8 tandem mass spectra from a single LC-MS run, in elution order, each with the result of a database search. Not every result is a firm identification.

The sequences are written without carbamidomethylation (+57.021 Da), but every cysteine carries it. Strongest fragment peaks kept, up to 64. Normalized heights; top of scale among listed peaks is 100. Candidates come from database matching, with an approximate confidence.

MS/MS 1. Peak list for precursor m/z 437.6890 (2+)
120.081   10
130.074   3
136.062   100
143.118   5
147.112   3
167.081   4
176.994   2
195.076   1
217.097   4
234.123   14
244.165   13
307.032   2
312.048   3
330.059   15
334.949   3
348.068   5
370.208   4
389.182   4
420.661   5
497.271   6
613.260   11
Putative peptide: NFTTS[+79.9663]PK 65%; alternatively NFT[+79.9663]TSPK 20%; alternatively NFTT[+79.9663]SPK 10%
Ion assignments, taking the likeliest candidate:
| m/z | ion |
|---|---|
| 234.123 | a2 |
| 244.165 | y2 |
| 613.260 | y5 |
| 120.081 | imm. F |
| 147.112 | y1 |

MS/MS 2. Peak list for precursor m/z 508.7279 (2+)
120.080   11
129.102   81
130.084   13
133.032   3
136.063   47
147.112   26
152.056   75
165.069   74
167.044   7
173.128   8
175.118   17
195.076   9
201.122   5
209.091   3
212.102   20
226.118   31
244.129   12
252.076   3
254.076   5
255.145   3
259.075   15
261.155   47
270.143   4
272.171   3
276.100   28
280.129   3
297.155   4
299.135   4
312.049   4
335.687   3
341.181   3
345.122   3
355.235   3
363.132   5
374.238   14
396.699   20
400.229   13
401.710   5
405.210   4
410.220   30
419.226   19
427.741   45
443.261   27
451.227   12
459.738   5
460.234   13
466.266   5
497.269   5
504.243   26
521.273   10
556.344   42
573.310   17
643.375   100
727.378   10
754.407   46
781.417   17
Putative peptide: M[+15.9949]QSLS[+79.9663]LNK 99%
Elemental formula: C38H70N11O17PS; Matched intensity: 41%
Ion assignments:
| m/z | ion |
|---|---|
| 643.375 | y6-H3PO4 |
| 129.102 | y1-H2O |
| 261.155 | y2 |
| 556.344 | y5-H3PO4 |
| 276.100 | b2 |
| 443.261 | y4-H3PO4 |
| 147.112 | y1 |
| 212.102 | b2-CH4SO |
| 259.075 | b2-NH3 |
| 374.238 | y3 |
| 130.084 | y1-NH3 |
| 244.129 | y2-NH3 |
| 459.738 | precursor-H3PO4^2+ |
| 363.132 | b3 |
| 299.135 | b3-CH4SO |
| 345.122 | b3-H2O |

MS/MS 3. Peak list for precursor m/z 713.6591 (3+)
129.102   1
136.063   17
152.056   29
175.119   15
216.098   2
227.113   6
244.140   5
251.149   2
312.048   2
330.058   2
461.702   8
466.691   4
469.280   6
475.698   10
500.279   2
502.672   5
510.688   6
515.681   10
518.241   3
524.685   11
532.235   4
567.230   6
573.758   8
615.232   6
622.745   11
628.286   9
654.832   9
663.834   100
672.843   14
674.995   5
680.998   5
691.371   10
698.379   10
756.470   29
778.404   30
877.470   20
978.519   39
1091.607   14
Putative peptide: NDCRS[+79.9663]PTHLTVSSTNTLR 85%; alternatively none of these 15%
Elemental formula: C82H140N29O34PS; Matched intensity: 39%
Ion assignments:
| m/z | ion |
|---|---|
| 978.519 | y9 |
| 778.404 | y7 |
| 877.470 | y8 |
| 175.119 | y1 |
| 1091.607 | y10 |
| 524.685 | b8^2+ |
| 622.745 | b10-H2O^2+ |
| 515.681 | b8-H2O^2+ |
| 691.371 | y6 |
| 475.698 | b8-H3PO4^2+ |
| 615.232 | b5-H3PO4 |
| 680.998 | precursor-H3PO4^3+ |
| 532.235 | b9-H3PO4^2+ |

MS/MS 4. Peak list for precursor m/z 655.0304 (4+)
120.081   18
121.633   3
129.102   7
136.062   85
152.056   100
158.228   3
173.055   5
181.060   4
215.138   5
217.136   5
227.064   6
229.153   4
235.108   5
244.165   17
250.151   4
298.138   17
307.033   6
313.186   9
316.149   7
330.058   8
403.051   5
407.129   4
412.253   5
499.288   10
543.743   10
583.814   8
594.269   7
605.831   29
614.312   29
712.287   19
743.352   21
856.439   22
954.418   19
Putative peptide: SKDHFGLEGDEESTMLEDSVS[+79.9663]PK 90%
Elemental formula: C106H166N27O46PS; Matched intensity: 38%
Ion assignments:
| m/z | ion |
|---|---|
| 614.312 | y6-H3PO4 |
| 856.439 | y8-H3PO4 |
| 743.352 | y7-H3PO4 |
| 712.287 | y6 |
| 954.418 | y8 |
| 120.081 | imm. F |
| 244.165 | y2 |
| 499.288 | y5-H3PO4 |
| 543.743 | b10^2+ |
| 313.186 | y3-H3PO4 |
| 129.102 | y1-H2O |
| 412.253 | y4-H3PO4 |
| 250.151 | y5-H3PO4^2+ |

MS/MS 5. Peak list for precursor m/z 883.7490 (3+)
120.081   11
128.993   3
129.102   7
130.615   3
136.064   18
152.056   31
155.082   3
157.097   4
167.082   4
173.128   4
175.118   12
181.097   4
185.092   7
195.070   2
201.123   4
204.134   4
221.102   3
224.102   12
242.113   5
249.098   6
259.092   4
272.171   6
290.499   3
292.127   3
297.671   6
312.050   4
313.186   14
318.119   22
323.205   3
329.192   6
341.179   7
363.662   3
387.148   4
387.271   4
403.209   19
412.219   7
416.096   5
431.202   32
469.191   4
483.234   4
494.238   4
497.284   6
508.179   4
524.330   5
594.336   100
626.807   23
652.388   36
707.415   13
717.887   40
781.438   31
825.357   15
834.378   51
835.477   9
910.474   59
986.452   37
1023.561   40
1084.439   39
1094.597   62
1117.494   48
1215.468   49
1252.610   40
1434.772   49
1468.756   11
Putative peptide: RQES[+79.9663]SSSLEMPSGVALEEGAHVLR 30%; alternatively RQESS[+79.9663]SSLEMPSGVALEEGAHVLR 20%; alternatively RQESSS[+79.9663]SLEMPSGVALEEGAHVLR 20%; alternatively RQESSSS[+79.9663]LEMPSGVALEEGAHVLR 15%
Ion assignments, taking the likeliest candidate:
| m/z | ion |
|---|---|
| 1094.597 | y10 |
| 910.474 | y8 |
| 1434.772 | y14 |
| 1215.468 | b10 |
| 1117.494 | b10-H3PO4 |
| 717.887 | y14^2+ |
| 1023.561 | y9 |
| 1084.439 | b9 |
| 986.452 | b9-H3PO4 |
| 652.388 | y6 |
| 781.438 | y7 |
| 224.102 | int. PSG-H2O |
| 175.118 | y1 |
| 341.179 | int. PSGV |
| 185.092 | int. PS |
| 129.102 | int. GV-CO |
| 412.219 | int. PSGVA |
| 524.330 | y4 |
| 242.113 | int. PSG |
| 259.092 | int. EE |
| 483.234 | b4-H3PO4 |
| 469.191 | b8-H2O^2+ |
| 167.082 | int. PS-H2O |
| 201.123 | int. SL |
| 157.097 | int. GV |
| 387.148 | int. EEGA |
| 173.128 | int. SL-CO |
| 387.271 | y3 |

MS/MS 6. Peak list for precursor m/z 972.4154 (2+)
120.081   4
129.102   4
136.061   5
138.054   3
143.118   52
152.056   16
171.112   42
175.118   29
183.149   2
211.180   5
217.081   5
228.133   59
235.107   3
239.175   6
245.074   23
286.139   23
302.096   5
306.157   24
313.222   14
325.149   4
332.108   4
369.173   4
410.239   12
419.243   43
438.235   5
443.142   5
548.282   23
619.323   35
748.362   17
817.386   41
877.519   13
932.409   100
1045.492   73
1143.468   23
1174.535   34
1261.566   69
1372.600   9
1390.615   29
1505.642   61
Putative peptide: GIGLDESELDS[+79.9663]EAELMR 99%
Elemental formula: C76H127N20O35PS; Matched intensity: 88%
Ion assignments:
| m/z | ion |
|---|---|
| 932.409 | y8-H3PO4 |
| 1045.492 | y9-H3PO4 |
| 1261.566 | y11-H3PO4 |
| 1505.642 | y13-H3PO4 |
| 228.133 | b3 |
| 143.118 | a2 |
| 419.243 | y3 |
| 171.112 | b2 |
| 817.386 | y7-H3PO4 |
| 619.323 | y5 |
| 1174.535 | y10-H3PO4 |
| 175.118 | y1 |
| 1390.615 | y12-H3PO4 |
| 306.157 | y2 |
| 548.282 | y4 |
| 245.074 | int. DE |
| 1143.468 | y9 |
| 286.139 | int. GLD |
| 748.362 | y6 |
| 438.235 | b5-H2O |
| 217.081 | int. ES |
| 332.108 | int. DES |

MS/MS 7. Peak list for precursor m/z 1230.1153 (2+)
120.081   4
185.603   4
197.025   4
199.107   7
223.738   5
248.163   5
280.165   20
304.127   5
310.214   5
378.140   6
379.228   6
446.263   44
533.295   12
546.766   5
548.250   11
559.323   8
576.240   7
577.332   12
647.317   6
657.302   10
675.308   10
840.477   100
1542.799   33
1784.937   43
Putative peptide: TPS[+79.9663]PLVLEGTIEQSSPPLSPTTK 85%; alternatively none of these 15%
Elemental formula: C105H176N25O40P; Matched intensity: 83%
Ion assignments:
| m/z | ion |
|---|---|
| 840.477 | y8 |
| 446.263 | y4 |
| 1784.937 | y17 |
| 1542.799 | y15 |
| 577.332 | b6-H3PO4 |
| 533.295 | y5 |
| 548.250 | a5 |
| 675.308 | b6 |
| 657.302 | b6-H2O |
| 576.240 | b5 |
| 199.107 | b2 |
| 647.317 | a6 |
| 378.140 | int. S[+79.9663]PL |
| 310.214 | int. PLV |
| 248.163 | y2 |

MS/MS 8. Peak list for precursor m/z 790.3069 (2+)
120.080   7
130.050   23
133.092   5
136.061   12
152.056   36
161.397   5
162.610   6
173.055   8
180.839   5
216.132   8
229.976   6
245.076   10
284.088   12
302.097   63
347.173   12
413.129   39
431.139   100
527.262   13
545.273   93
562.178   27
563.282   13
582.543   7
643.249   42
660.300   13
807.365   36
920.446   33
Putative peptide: [+42.0106]-SGDEMIFDPTMS[+79.9663]K 95%
Elemental formula: C63H99N14O27PS2; Matched intensity: 83%
Ion assignments:
| m/z | ion |
|---|---|
| 431.139 | b4 |
| 545.273 | y5-H3PO4 |
| 302.097 | b3 |
| 643.249 | y5 |
| 413.129 | b4-H2O |
| 807.365 | y7-H3PO4 |
| 920.446 | y8-H3PO4 |
| 562.178 | b5 |
| 130.050 | b1 |
| 660.300 | y6-H3PO4 |
| 347.173 | y3-H3PO4 |
| 284.088 | b3-H2O |
| 245.076 | int. DE |
| 173.055 | int. GD |
| 216.132 | y2-H3PO4 |
| 120.080 | imm. F |

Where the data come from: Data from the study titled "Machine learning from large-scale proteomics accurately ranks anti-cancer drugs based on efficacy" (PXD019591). The specimen is from Homo sapiens. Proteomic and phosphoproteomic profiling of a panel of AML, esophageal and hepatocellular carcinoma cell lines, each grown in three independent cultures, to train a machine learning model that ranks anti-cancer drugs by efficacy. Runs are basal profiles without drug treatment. Recorded for this sample: material: cancer cell line. Digestion protease: trypsin. The instrument used was Q Exactive Plus.